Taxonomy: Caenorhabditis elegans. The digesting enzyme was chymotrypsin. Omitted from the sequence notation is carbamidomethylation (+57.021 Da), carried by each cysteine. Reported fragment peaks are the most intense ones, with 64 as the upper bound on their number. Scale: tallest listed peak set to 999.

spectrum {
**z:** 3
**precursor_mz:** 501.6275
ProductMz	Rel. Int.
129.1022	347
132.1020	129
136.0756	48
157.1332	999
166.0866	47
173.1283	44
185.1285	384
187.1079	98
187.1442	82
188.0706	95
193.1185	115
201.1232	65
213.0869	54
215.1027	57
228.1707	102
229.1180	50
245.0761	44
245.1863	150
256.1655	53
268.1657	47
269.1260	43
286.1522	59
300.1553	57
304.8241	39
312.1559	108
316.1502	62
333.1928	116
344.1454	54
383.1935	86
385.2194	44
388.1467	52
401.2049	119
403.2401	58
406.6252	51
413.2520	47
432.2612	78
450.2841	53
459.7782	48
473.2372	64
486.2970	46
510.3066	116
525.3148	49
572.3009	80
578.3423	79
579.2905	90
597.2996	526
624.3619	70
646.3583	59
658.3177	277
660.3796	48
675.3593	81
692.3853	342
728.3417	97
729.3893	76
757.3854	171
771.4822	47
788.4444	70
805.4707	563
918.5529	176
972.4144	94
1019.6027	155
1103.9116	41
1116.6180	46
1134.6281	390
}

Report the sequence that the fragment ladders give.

With m/z 501.6275 and charge 3+, the precursor has a neutral mass of 1501.861 Da.

In the y series, reading runs from the C-terminus and begins at water plus a proton (19.018):
y1 166.0866: +147.0688 = F
y3 450.2841: +284.1975 = a gap that could be K + R
y4 578.3423: +128.0582 = Q
y5 692.3853: +114.0430 = N
y6 805.4707: +113.0854 = L/I
y7 918.5529: +113.0822 = L/I
y8 1019.6027: +101.0498 = T
y9 1134.6281: +115.0254 = D
Interval from the last y ion to the full peptide (MH+): 368.24 = an unread stretch

The b series is read from the N-terminus and starts from a proton (1.007):
b2 185.1285: +184.1212 = a gap that could be A + L/I
b3 256.1655: +71.0370 = A

From b 256.1655, y 1134.6281 and the neutral mass: 113.08 = L/I

Together the steps give [184.1212 Da]ALDTLLNQ[284.1975 Da]F, with each open stretch written as its mass. Read L as L or I.

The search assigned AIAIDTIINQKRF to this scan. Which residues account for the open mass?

184.1212 = AI (calculated 184.121)
284.1975 = KR (calculated 284.196)
Total: 1501.862 Da calculated, 1501.861 Da from the precursor.

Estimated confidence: confident, 99%
Ion assignments: 157.1332: a2 | 166.0866: y1 | 185.1285: b2 | 201.1232: internal ID-28 | 228.1707: a3 | 229.1180: internal ID | 256.1655: b3 | 300.1553: internal AID | 401.2049: internal AIDT | 403.2401: y6(2+) | 450.2841: y3 | 459.7782: y7(2+) | 510.3066: y8(2+) | 578.3423: y4 | 624.3619: y10(2+) | 675.3593: y5-17 | 692.3853: y5 | 788.4444: y6-17 | 805.4707: y6 | 918.5529: y7 | 1019.6027: y8 | 1116.6180: y9-18 | 1134.6281: y9